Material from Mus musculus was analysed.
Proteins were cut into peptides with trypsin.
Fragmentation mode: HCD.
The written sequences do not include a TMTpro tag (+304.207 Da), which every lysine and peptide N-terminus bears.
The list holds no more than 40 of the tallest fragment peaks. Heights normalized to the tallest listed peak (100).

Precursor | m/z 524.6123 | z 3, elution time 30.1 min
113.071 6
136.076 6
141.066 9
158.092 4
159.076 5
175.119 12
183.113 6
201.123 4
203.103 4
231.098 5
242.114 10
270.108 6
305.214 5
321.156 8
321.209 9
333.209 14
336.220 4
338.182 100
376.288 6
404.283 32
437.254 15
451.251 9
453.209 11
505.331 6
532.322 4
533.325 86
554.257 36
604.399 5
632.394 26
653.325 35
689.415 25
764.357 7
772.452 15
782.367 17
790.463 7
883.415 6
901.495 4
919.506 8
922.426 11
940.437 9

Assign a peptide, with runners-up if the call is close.
VEVGTEVTDYR - 0.99

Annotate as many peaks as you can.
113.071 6 unknown
136.076 6 immonium Y
141.066 9 internal GT-H2O
158.092 4 y1-NH3
159.076 5 internal GT
175.119 12 y1
183.113 6 internal VT-H2O
201.123 4 internal VT
203.103 4 internal TE-CO
231.098 5 internal TE
242.114 10 unknown
270.108 6 unknown
305.214 5 whole tag
321.156 8 y2-NH3
321.209 9 unknown
333.209 14 unknown
336.220 4 unknown
338.182 100 y2
376.288 6 a1
404.283 32 b1
437.254 15 unknown
451.251 9 unknown
453.209 11 y3
505.331 6 a2
532.322 4 unknown
533.325 86 b2
554.257 36 y4
604.399 5 a3
632.394 26 b3
653.325 35 y5
689.415 25 b4
764.357 7 y6-H2O
772.452 15 b5-H2O
782.367 17 y6
790.463 7 b5
883.415 6 y7
901.495 4 b6-H2O
919.506 8 b6
922.426 11 y8-H2O
940.437 9 y8

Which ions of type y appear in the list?
y1, y2, y3, y4, y5, y6, y7 and y8.

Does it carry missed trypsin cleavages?
Zero.